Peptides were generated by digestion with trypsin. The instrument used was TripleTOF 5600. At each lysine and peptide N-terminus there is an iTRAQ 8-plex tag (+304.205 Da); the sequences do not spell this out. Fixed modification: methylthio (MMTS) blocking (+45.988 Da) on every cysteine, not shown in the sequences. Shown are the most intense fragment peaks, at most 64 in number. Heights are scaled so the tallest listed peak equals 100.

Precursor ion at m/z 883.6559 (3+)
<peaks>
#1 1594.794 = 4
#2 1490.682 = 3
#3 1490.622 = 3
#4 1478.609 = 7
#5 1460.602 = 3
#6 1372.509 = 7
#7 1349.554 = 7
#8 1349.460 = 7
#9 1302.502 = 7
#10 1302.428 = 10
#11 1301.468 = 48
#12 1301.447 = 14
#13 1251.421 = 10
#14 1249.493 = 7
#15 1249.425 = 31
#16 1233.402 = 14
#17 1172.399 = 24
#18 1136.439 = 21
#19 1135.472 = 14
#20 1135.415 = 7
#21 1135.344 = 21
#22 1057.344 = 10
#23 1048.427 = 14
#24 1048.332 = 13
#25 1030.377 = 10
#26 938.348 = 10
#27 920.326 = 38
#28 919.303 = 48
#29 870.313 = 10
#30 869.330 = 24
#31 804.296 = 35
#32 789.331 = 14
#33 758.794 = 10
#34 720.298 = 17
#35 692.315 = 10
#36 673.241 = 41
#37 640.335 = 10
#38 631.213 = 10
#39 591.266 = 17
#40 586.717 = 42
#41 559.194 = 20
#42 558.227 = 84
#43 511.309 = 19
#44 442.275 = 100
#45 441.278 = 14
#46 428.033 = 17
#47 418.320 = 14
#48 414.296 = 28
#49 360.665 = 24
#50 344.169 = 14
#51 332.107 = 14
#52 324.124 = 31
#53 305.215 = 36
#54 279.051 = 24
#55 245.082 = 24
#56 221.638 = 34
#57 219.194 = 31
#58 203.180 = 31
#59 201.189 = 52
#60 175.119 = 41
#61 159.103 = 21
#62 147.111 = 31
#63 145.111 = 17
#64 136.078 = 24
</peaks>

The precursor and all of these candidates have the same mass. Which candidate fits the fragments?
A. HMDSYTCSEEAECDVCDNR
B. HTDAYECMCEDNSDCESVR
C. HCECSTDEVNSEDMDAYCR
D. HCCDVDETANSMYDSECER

Option: C; peptide: HCECSTDEVNSEDMDAYCR. The b and y ions that match come to 3 for A, 3 for B, 14 for C and 4 for D.

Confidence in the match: 99%
Ion assignments: 136.08 is imm(Y), 175.12 is y1, 221.64 is b1^2, 332.11 is internal SED, 360.67 is b3^2, 442.28 is b1, 558.23 is y4, 559.19 is y9-18^2, 586.72 is b7^2, 591.27 is b2, 673.24 is y5, 692.32 is a3, 720.30 is b3, 804.30 is y6, 919.30 is y7, 1172.40 is b7, 1249.43 is y10, 1301.47 is b8